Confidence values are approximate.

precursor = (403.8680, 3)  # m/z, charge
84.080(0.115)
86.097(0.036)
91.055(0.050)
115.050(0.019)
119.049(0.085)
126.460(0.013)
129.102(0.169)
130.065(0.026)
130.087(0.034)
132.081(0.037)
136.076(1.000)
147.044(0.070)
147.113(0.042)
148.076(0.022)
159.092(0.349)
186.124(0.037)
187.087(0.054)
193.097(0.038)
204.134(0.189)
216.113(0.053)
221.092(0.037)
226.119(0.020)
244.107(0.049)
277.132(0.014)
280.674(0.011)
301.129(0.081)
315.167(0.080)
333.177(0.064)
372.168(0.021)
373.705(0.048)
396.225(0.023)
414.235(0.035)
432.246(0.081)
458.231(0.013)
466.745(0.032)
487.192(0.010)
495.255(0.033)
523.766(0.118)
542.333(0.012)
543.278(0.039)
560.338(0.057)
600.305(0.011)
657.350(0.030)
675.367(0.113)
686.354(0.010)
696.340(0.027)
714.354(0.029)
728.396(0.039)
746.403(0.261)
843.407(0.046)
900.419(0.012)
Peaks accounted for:
* 136.076 = immonium Y
* 159.092 = immonium W
* 746.403 = y7
* 204.134 = y2
* 129.102 = y1-H2O
* 523.766 = y10++
* 84.080 = immonium K-NH3
* 675.367 = y6
* 432.246 = y4
* 301.129 = internal GGW
* 315.167 = y3-H2O
* 333.177 = y3
* 560.338 = y5
* 216.113 = internal GW-CO
* 244.107 = internal GW
* 373.705 = y7++
* 147.113 = y1
* 728.396 = y7-H2O
* 193.097 = a2
* 221.092 = b2
* 186.124 = y2-H2O
* 414.235 = y4-H2O
* 130.087 = y1-NH3
* 495.255 = y9++
* 466.745 = y8++
* 657.350 = y6-H2O
* 372.168 = internal GGWA
* 115.050 = internal GG
* 458.231 = y8-NH3++
* 542.333 = y5-H2O
* 280.674 = y5++
Match: YGGWADKVEGK
Assignment confidence: 99%
Calculated mass: 1208.5826 Da; Precursor mass error: -0.3 ppm; Explained intensity: 84%; Bonds covered: 10 of 10; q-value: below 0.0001; Source protein: Aldehyde dehydrogenase (SMACR_08869, A0A8S8ZEQ2); Peptide ends: one end was not made by the enzyme

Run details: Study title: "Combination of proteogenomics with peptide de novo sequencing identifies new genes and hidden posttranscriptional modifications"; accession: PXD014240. Sampled organism(s): Sordaria macrospora. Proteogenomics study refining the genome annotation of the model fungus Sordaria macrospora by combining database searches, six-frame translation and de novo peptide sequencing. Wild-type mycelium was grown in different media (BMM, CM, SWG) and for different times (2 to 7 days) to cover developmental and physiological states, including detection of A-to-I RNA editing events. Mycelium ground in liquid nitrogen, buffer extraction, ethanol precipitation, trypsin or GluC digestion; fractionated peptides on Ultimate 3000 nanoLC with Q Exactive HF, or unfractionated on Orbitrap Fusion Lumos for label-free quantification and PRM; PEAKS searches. Sample details: strain: R19027 (wild type); genotype: wild type; genome: PRJNA391581; material: mycelium; time: 7 days; medium: BMM liquid medium; method: trypsin digestion, pH 8. Enzyme: trypsin.